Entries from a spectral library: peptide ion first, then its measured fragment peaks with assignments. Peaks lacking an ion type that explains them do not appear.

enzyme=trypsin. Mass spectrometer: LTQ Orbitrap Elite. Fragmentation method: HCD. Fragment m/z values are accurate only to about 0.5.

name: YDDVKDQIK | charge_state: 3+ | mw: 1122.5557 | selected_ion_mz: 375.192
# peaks
366.20 100 a3 or y6 2+
394.29 18 b3
423.61 42 y7 2+ or b7-H2O 2+
481.11 94 y8 2+
503.41 85 y4
504.34 19 y4 13C
631.48 94 y5
632.37 29 y5 13C
730.50 18 y6
$$$$
Estimated confidence: very strong

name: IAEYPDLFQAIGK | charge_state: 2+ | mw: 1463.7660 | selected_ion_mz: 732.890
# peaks
136.09 14 imm Y
147.10 6 y1
157.13 32 a2
185.11 71 b2
204.16 19 y2
286.20 6 a3
314.14 58 b3
317.30 7 y3
388.27 13 y4
449.24 11 a4
494.85 41 y9 2+
499.32 6 y5-NH3
516.21 10 y5
576.32 12 y10 2+
663.39 11 y6
776.53 12 y7
891.57 12 y8
988.66 100 y9
989.61 33 y9 13C
1151.70 21 y10
1152.71 8 y10 13C
1280.67 10 y11
1351.76 5 y12
$$$$
Estimated confidence: very strong